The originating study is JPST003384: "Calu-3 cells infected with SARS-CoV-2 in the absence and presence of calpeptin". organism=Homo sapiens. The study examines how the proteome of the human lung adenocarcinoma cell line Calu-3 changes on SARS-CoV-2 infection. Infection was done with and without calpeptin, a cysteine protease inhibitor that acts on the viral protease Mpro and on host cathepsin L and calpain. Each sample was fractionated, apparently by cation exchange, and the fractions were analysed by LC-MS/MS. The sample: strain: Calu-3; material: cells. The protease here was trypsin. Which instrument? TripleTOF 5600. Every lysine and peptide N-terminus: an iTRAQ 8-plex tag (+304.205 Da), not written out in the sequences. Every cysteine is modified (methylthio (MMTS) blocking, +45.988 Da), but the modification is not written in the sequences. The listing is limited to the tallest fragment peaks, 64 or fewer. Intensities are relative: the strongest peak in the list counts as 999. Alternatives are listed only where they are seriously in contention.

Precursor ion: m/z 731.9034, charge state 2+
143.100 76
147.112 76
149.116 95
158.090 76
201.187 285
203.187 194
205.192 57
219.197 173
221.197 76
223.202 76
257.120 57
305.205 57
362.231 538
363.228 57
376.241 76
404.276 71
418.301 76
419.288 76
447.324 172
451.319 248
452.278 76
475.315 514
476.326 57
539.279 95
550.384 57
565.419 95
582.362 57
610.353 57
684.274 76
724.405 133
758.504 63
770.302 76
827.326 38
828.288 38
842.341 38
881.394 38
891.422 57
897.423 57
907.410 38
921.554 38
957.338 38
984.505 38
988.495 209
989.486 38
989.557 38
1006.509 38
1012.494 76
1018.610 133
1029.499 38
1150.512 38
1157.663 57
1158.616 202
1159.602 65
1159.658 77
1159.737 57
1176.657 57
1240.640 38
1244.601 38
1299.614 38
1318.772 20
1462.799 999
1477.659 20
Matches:
1) GLPFGCSK | 90%
Molecular formula: C51[13C]14H107N15[15N]2O16S2 | Mass error: -0.8 ppm | Share of listed intensity explained: 42% | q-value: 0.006 | Observed mass: 1461.792 Da | Order taken from the database: F4-S7
Peaks accounted for: 362.23 [b1] | 447.32 [a2] | 451.32 [y1] | 475.32 [b2] | 891.42 [y5] | 988.50 [y6] | 1012.49 [b7] | 1462.80 [precursor]